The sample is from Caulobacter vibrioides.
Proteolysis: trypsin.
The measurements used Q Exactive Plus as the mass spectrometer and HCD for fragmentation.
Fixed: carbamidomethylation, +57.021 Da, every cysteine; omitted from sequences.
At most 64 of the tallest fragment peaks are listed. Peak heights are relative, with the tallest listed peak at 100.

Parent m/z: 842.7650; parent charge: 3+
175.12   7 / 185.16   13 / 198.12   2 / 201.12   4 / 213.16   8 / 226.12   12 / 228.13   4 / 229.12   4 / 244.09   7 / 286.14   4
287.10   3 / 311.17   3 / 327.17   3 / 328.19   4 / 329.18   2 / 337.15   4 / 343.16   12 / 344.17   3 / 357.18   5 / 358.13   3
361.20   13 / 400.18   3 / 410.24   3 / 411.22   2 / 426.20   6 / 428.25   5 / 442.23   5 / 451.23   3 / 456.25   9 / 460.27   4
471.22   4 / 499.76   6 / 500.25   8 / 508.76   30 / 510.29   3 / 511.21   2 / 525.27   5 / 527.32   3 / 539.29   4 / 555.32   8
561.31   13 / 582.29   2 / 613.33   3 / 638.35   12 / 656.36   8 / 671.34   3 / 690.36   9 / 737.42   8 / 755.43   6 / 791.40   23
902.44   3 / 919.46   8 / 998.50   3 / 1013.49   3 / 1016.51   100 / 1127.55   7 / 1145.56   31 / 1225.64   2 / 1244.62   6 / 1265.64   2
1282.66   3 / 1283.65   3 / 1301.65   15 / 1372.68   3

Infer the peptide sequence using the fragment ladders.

Given a precursor m/z of 842.7650 and a charge of 3+, the neutral mass equals 2525.273 Da.

From a start of water plus a proton (19.018), the y ions read from the C-terminal end:
y1 175.12: +156.10 = R
y2 361.20: +186.08 = W
y3 460.27: +99.07 = V
y4 561.31: +101.04 = T
y5 690.36: +129.05 = E
y6 791.40: +101.04 = T
y7 919.46: +128.06 = Q
y8 1016.51: +97.05 = P
y9 1145.56: +129.05 = E
y10 1244.62: +99.06 = V
y11 1301.65: +57.03 = G
y12 1372.68: +71.03 = A
Interval from the last y ion to the full peptide (MH+): 1153.60 = a gap, not read here

Start at 1.007 (a proton) and follow the b series from the N-terminus:
b2 213.16: +212.15 = possibly L/I + V (order not shown)
b3 328.19: +115.03 = D
b(n) 456.25: +128.06 = possibly Q, or A + G (order not shown)
b(n) 555.32: +99.07 = V
b(n) 656.36: +101.04 = T
b(n) 755.43: +99.07 = V
b(n) 1225.64: +470.21 = a gap, not read here
b(n) 1282.66: +57.02 = G

Between the cleavages of b 755.43 and y 1372.68, by the precursor mass: 399.18 = a gap, not read here

Sequence with mass gaps: <gap 212.15>D<gap 128.06>VTV<gap 399.18>AGVEPQTETVWR.

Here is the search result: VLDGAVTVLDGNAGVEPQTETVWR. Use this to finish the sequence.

212.15 Da is VL, whose residues add up to 212.152.
128.06 Da is GA, whose residues add up to 128.059.
399.18 Da is LDGN, whose residues add up to 399.175.
Total: 2525.276 Da calculated, 2525.273 Da from the precursor.

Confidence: secure
Ion assignments: 175.12 -> y1, 185.16 -> a2, 198.12 -> int PQ-28, 201.12 -> int VT, 213.16 -> b2, 226.12 -> int PQ, 228.13 -> int GAV, 229.12 -> int LD, 244.09 -> int DGA, 286.14 -> int LDG, 287.10 -> int DGN, 327.17 -> int PQT, 328.19 -> b3, 329.18 -> int GAVT, 343.16 -> int DGAV, 344.17 -> y2-17, 357.18 -> int LDGA, 358.13 -> int DGNA, 361.20 -> y2, 400.18 -> int LDGN, 428.25 -> a5, 451.23 -> y7-18^2, 456.25 -> b5, 460.27 -> y3, 499.76 -> y8-18^2, 500.25 -> y8-17^2, 508.76 -> y8^2, 527.32 -> a6, 555.32 -> b6, 561.31 -> y4, 638.35 -> b7-18, 656.36 -> b7, 690.36 -> y5, 737.42 -> b8-18, 755.43 -> b8, 791.40 -> y6, 902.44 -> y7-17, 919.46 -> y7, 998.50 -> y8-18, 1016.51 -> y8, 1127.55 -> y9-18, 1145.56 -> y9, 1225.64 -> b13, 1244.62 -> y10, 1265.64 -> b14-17, 1282.66 -> b14, 1301.65 -> y11, 1372.68 -> y12